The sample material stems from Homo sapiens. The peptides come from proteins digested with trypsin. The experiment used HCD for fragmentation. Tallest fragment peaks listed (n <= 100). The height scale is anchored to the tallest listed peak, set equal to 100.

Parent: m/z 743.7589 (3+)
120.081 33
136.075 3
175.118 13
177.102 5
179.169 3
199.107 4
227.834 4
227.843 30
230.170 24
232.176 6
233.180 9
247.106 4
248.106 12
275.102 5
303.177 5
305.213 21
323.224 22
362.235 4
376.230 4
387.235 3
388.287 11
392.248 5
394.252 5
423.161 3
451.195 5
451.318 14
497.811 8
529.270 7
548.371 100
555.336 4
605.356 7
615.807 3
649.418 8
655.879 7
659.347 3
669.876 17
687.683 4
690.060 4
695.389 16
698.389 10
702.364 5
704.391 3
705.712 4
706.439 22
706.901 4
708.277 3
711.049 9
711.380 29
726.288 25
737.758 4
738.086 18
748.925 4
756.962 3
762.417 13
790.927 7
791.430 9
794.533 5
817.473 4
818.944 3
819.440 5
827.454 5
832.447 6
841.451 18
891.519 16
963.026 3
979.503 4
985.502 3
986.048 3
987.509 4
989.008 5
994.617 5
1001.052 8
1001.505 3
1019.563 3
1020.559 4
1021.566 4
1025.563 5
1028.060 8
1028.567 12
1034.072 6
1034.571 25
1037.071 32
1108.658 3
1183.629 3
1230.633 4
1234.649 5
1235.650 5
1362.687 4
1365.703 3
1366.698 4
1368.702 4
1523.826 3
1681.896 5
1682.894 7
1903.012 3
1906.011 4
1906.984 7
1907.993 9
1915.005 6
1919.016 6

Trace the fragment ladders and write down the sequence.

A precursor at m/z 743.7589 with charge 3+ means a neutral mass of 2228.255 Da.

y series (read from the C-terminus; start 19.018, water plus a proton):
y1 451.318: +432.300 = K(+304.21)
y2 548.371: +97.053 = P
y3 649.418: +101.047 = T
y4 706.439: +57.021 = G
y6 891.519: +185.080 = a gap that could be A + N, or G + Q
y7 1020.559: +129.040 = E
y9 1235.650: +215.091 = a gap that could be N + T, or Q + S
Gap between the last y ion and the whole peptide (MH+): 993.61 = residues left unassigned

For the b series, read from the N-terminus and start from a proton (1.007):
b1 362.235: +361.228 = G with the terminal +304.21
b2 794.533: +432.298 = K(+304.21)
b4 994.617: +200.084 = a gap that could be A + E
b5 1108.658: +114.041 = N
b? 1523.826: +415.168 = residues left unassigned
b? 1681.896: +158.070 = a gap that could be A + S, or G + T
How far from the last b ion to MH+ minus water? 529.36 = a gap that could be K(+304.21) + P

Across the two ladders, b 1108.658 to the complement of y 1020.559: 101.05 = T

From these steps alone: [TMTpro]-GK[TMTpro][200.084 Da]NTE[185.080 Da]GTPK[TMTpro].

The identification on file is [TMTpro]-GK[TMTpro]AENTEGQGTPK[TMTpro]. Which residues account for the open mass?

200.084 Da is AE, whose residues add up to 200.080.
185.080 Da is GQ, whose residues add up to 185.080.
Calculated mass 2228.258 Da; observed 2228.255 Da.

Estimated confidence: secure
Fragment assignments: 548.371 = y2, 706.439 = y4, 305.213 = tag ion, 738.086 = prec-NH3³⁺, 841.451 = b11²⁺, 669.876 = b7²⁺, 891.519 = y6, 451.318 = y1, 762.417 = b9²⁺, 698.389 = b8²⁺, 791.430 = b10²⁺ 13C, 497.811 = b4²⁺, 649.418 = y3, 790.927 = b10²⁺, 605.356 = b6²⁺, 1682.894 = b11 13C, 832.447 = b11-H2O²⁺, 794.533 = b2, 1235.650 = y9, 1681.896 = b11, 994.617 = b4, 1021.566 = y7 13C, 1020.559 = y7, 737.758 = prec-H2O³⁺, 362.235 = b1, 817.473 = y5-NH3, 1108.658 = b5, 1523.826 = b9